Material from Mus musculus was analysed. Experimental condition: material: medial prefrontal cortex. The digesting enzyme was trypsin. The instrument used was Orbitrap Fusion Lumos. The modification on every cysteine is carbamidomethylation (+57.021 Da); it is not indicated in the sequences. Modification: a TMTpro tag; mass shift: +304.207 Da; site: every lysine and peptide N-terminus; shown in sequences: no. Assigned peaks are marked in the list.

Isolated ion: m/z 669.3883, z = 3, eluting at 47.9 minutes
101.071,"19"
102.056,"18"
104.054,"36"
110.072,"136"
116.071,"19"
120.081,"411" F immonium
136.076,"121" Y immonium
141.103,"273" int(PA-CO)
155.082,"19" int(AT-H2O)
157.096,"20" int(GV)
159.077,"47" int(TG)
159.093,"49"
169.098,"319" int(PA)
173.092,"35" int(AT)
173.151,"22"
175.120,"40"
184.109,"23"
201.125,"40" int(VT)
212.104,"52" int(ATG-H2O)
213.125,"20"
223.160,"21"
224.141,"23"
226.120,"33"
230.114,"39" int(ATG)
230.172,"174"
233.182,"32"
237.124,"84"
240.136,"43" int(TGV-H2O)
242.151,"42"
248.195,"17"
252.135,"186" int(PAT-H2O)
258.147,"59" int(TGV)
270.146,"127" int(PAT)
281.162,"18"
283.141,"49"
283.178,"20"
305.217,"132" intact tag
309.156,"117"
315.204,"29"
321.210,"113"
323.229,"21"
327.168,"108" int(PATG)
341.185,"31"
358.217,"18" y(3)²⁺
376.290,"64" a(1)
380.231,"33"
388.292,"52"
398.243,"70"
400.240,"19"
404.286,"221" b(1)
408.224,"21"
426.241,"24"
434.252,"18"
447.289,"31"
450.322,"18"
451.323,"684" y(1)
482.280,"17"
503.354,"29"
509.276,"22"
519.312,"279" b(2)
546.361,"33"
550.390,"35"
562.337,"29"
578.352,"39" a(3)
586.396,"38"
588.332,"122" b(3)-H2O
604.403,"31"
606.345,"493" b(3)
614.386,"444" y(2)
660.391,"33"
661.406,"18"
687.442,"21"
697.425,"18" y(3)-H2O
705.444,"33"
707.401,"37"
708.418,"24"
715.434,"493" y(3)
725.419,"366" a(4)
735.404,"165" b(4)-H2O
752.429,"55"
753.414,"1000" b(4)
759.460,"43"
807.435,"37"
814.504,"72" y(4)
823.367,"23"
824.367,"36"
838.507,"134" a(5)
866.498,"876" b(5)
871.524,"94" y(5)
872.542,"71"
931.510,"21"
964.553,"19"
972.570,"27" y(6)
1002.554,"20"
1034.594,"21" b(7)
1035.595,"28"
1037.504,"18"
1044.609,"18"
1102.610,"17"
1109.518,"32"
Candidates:
1. VDSFLPATGVTYK (99%)
Modified residues: only the fixed ones | Chemical formula: C81[13C]14H150N16[15N]4O26 | Calculated monoisotopic mass: 2005.1381 Da | Matched intensity: 77% | Backbone bonds with an ion: 11 of 12 | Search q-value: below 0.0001 | Protein match: Protein FAM171B (Fam171b, Q14CH0) | Protein positions: 228-240 | Taxon: Mus musculus | Residues whose order the peaks leave open: P6-A7